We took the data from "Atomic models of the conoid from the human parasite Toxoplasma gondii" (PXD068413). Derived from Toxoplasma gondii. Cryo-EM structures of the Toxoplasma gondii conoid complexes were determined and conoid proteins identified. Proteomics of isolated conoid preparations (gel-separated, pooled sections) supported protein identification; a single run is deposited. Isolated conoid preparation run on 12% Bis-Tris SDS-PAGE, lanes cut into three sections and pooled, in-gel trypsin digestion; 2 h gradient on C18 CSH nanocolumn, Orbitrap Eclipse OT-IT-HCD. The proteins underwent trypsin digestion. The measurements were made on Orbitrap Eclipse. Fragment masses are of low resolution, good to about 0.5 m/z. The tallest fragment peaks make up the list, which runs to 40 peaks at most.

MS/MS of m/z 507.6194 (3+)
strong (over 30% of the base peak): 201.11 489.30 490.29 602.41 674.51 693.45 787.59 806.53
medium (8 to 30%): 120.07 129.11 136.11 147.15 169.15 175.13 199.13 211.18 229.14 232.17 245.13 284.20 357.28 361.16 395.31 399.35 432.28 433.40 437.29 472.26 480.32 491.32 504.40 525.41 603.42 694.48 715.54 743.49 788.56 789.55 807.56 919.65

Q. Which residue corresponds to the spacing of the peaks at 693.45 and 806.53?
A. Subtraction gives 113.08, which matches the residue mass of leucine or isoleucine (L/I) (113.08).

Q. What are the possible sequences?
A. DPAPALGALLLGAEGR
Est. probability: 0.99

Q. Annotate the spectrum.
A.
175.13,y1
232.17,y2
361.16,y3
432.28,y4
489.30,y5
602.41,y6
715.54,y7
284.20,b3
693.45,b8
806.53,b9
919.65,b10
472.26,y5-NH3
603.42,y6 iso1
694.48,b8 iso1
807.56,b9 iso1

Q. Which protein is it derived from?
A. Metaxin glutathione S-transferase domain-containing protein (TGME49_255440, A0A125YUW8), residues 113 to 128.